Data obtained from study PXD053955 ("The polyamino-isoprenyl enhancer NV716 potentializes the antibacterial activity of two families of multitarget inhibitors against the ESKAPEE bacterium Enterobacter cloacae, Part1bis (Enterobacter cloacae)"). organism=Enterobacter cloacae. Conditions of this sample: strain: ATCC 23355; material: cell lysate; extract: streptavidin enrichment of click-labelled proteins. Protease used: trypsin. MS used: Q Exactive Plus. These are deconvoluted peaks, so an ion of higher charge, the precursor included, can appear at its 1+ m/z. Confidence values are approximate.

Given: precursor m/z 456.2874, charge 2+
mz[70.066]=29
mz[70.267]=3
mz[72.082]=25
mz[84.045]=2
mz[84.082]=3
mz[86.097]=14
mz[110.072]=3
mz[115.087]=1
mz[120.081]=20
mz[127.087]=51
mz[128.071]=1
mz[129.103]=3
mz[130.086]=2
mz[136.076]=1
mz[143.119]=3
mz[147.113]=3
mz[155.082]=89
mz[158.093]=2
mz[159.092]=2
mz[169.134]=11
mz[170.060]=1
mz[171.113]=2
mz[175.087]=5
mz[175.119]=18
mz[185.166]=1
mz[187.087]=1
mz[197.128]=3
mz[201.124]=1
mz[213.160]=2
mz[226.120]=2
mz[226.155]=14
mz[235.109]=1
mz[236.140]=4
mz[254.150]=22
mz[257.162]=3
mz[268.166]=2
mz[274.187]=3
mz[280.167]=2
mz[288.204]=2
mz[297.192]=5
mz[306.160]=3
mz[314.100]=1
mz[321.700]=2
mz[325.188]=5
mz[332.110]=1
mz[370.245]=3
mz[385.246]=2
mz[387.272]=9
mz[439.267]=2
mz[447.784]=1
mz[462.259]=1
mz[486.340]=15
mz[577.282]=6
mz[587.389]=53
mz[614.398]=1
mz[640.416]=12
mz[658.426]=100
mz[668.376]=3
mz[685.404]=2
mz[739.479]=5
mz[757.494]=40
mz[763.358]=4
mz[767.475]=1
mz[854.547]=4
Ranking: {"GPVATVLVR": "99%"}
Mass error: +0.3 ppm; Share of listed intensity explained: 86%; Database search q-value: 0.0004; Observed mass: 910.560 Da; Order not shown by the fragments: none
Annotation:
70.066  Imm-P
72.082  Imm-V
86.097  Imm-L/I
127.087  a2
143.119  int VA-28
155.082  b2
158.093  y1-17
169.134  int PV-28
171.113  int VA
175.119  y1
185.166  int VL-28
197.128  int PV
201.124  int TV
213.160  int VL
226.155  a3
236.140  b3-18
254.150  b3
257.162  y2-17
268.166  int PVA
274.187  y2
297.192  a4
325.188  b4
370.245  y3-17
385.246  int ATVL
387.272  y3
486.340  y4
587.389  y5
640.416  y6-18
658.426  y6
739.479  y7-18
757.494  y7
854.547  y8